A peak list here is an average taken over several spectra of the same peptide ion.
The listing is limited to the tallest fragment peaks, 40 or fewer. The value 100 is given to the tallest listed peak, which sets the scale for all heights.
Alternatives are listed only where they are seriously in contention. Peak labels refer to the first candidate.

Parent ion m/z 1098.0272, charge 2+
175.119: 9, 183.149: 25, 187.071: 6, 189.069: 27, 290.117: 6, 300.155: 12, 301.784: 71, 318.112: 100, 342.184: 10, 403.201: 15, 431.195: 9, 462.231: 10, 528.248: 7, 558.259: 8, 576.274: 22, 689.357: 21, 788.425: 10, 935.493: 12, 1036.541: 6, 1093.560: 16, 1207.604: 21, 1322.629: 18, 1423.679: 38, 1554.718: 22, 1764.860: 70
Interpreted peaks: y1 at 175.119 | int(GE) at 187.071 | b2 at 189.069 | a3 at 290.117 | int(GEI) at 300.155 | b3 at 318.112 | int(PLM) at 342.184 | a4 at 403.201 | b4 at 431.195 | y4 at 462.231 | b5 at 528.248 | y5-18 at 558.259 | y5 at 576.274 | y6 at 689.357 | y7 at 788.425 | y8 at 935.493 | y9 at 1036.541 | y10 at 1093.560 | y11 at 1207.604 | y12 at 1322.629 | y13 at 1423.679 | y14 at 1554.718 | y16 at 1764.860
Ranked matches:
1. MGEIPLMTDNGTFVINGTER (confident, 99%)
Residues the ladder does not order: M1-G2, G17-E19

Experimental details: Taxon: Escherichia coli. Spectra were acquired by HCD fragmentation.